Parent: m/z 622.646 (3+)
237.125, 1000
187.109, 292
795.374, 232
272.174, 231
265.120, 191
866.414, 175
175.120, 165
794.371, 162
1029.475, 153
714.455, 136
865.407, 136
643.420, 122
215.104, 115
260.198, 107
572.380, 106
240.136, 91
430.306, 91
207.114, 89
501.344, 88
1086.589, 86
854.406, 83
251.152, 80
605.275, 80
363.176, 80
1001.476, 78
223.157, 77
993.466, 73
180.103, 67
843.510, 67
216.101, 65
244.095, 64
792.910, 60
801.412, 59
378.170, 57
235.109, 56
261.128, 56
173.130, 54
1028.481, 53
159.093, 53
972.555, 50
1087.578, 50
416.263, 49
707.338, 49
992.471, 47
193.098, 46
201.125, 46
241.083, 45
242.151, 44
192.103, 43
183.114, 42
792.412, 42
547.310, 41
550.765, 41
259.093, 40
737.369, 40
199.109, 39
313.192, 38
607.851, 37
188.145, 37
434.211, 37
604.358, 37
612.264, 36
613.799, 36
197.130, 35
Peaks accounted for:
m/z 260.198: y2
m/z 430.306: y4
m/z 501.344: y5
m/z 572.380: y6
m/z 643.420: y7
m/z 714.455: y8
m/z 843.510: y9
m/z 972.555: y10
m/z 1086.589: y11
m/z 607.851: y12^2
m/z 801.412: y15^2
m/z 265.120: b2
m/z 612.264: b10^2
m/z 792.412: y15-18^2
m/z 792.910: y15-17^2
m/z 237.125: a2
m/z 242.151: int(AGL)
m/z 313.192: int(AAGL)
Top candidate: TYEEEKNEEAAAAGLIK
Estimated confidence: 0.99
Next best: none
Molecular formula: C80H128N20O31
Intensity explained: 39%
Cleavages seen: 11 of 16
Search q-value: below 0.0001
Order taken from the database: T1-Y2, G14-L15, I16-K17

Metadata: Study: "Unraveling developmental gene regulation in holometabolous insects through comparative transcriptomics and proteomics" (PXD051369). The analysed material came from Bombyx mori. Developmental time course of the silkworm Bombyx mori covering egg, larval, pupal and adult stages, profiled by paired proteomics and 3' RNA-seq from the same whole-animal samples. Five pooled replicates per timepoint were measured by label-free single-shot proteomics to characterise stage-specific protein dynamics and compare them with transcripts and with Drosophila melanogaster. Conditions of this sample: material: whole animal; time: egg, freshly laid (white); stage: egg. Proteins were cut into peptides with trypsin. Instrument = Orbitrap Exploris 480; fragmentation = HCD.